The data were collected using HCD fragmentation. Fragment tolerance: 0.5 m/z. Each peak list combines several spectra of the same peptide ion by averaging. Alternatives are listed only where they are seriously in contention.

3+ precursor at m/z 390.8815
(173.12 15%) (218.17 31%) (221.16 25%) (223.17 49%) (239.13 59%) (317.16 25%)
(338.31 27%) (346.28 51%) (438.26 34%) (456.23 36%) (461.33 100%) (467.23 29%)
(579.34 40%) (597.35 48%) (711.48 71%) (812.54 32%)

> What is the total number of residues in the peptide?
10 residues.

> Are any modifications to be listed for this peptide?
None.

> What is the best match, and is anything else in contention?
1. LMNTHLLSNK (confidence 0.99)

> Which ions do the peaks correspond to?
461.33 is y4, 711.48 is y6 +HL, 812.54 is y7 +T, 597.35 is b5, 456.23 is b8^2+ +LLS